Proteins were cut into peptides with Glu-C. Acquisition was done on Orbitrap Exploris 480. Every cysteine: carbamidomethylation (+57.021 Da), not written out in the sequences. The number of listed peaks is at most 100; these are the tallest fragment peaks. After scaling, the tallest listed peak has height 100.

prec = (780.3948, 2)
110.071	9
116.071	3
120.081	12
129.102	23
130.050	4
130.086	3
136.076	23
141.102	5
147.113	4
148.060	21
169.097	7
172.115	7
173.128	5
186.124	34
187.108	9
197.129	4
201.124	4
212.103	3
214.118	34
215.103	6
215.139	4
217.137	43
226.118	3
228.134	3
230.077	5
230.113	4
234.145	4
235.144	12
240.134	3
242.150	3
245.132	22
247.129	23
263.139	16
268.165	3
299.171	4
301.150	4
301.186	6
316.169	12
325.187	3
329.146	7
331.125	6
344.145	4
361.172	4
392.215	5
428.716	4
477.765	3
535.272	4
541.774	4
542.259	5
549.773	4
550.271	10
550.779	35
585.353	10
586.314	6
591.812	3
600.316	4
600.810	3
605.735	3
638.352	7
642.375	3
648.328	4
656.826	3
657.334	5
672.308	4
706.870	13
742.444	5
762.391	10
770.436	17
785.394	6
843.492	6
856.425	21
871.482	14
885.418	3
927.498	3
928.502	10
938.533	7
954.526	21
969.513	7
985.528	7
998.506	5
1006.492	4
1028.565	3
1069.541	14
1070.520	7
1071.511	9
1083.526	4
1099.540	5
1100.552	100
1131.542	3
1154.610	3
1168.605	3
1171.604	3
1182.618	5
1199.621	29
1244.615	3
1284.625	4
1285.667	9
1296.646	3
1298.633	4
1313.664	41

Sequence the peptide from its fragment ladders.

Precursor record: m/z 780.3948 | charge 2+ | neutral mass 1558.775 Da.

y ladder (C-terminus first), start = water + proton (19.018):
y1 148.060: +129.042 = E
y2 247.129: +99.069 = V
y3 361.172: +114.043 = N
y 1131.542: +770.370 = a gap of unknown composition
y 1244.615: +113.073 = L/I
From the final y ion to the whole peptide (MH+): 315.17 = a gap of unknown composition

b-ion series, N-terminus onward, starting at 1.007 (a proton):
b2 245.132: +244.125 = a gap, perhaps F + P, or L/I + M
b3 316.169: +71.037 = A
b5 585.353: +269.184 = a gap, perhaps L/I + R
b6 642.375: +57.022 = G
b7 770.436: +128.061 = Q
b8 871.482: +101.046 = T
b9 928.502: +57.020 = G
b10 985.528: +57.026 = G
b11 1100.552: +115.024 = D
b12 1199.621: +99.069 = V
b13 1313.664: +114.043 = N
MH+ less water exceeds the last b ion by 228.11, corresponding to a gap, perhaps D + L/I, or E + V, or M + P

Between the cleavages of b 585.353 and y 1131.542, by the precursor mass: 156.11 = R

Combined: <244.125>ALRGQTGGDVNVE. These steps give only the mass of each gap. L is written for L/I.

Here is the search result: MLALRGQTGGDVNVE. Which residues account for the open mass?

Gap 244.125 -> ML (244.125)
Calculated mass 1558.777 Da; observed 1558.775 Da.

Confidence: secure, 99%
What each peak is: 130.050: y1-H2O, 148.060: y1, 186.124: internal-VN-CO, 187.108: internal-DV-CO, 212.103: internal-QT-H2O, 214.118: internal-VN, 215.103: internal-DV, 217.137: a2, 230.077: internal-GGD, 230.113: internal-QT, 245.132: b2, 247.129: y2, 316.169: b3, 329.146: internal-DVN, 331.125: internal-TGGD, 344.145: y3-NH3, 361.172: y3, 541.774: b11-H2O++, 550.779: b11++, 585.353: b5, 600.316: b12++, 642.375: b6, 648.328: b13-H2O++, 657.334: b13++, 706.870: b14++, 742.444: a7, 770.436: b7, 843.492: a8, 871.482: b8, 928.502: b9, 985.528: b10, 1083.526: b11-NH3, 1100.552: b11, 1131.542: y11, 1199.621: b12, 1244.615: y12, 1285.667: a13, 1296.646: b13-NH3, 1298.633: y13-NH3, 1313.664: b13